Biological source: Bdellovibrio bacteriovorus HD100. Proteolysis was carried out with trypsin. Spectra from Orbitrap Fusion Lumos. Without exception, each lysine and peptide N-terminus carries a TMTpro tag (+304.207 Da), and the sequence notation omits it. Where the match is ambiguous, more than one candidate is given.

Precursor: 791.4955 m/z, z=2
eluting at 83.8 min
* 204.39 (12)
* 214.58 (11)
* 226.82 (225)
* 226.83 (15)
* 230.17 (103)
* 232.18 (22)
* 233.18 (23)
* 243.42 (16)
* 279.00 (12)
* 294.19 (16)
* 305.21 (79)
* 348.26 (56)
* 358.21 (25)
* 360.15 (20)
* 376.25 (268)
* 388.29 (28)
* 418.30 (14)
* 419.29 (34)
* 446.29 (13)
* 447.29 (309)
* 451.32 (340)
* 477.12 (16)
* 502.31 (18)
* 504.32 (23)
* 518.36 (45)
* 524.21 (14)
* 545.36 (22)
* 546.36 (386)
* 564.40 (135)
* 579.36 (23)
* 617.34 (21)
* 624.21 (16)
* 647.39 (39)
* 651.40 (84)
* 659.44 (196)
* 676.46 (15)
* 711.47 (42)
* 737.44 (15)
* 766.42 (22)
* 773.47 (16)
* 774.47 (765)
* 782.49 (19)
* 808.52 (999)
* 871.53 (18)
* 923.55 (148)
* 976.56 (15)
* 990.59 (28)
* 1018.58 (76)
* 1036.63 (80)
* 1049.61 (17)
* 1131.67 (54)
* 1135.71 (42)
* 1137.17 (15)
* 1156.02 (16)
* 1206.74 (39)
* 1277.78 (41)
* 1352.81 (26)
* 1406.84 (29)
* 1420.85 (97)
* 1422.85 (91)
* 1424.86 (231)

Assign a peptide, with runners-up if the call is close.
AAVIDPFLK (prob. 0.99)

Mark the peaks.
cleaved tag 305.21 | a1 348.26 | int PFL 358.21 | int DPF 360.15 | b1 376.25 | a2 419.29 | b2 447.29 | y1 451.32 | a3 518.36 | b3 546.36 | y2 564.40 | b4 659.44 | y3 711.47 | b5 774.47 | precursor-18(2+) 782.49 | y4 808.52 | y5 923.55 | a7 990.59 | b7 1018.58 | y6 1036.63 | b8 1131.67 | y7 1135.71 | y8 1206.74

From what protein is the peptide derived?
tRNA-specific 2-thiouridylase MnmA (mnmA, Q6MLR7), residues 83 to 91.

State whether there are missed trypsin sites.
The peptide contains none.

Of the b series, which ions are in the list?
b1, b2, b3, b4, b5, b7 and b8.

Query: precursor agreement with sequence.
Using the theoretical m/z of 791.4966, one obtains an error of -1.4 ppm.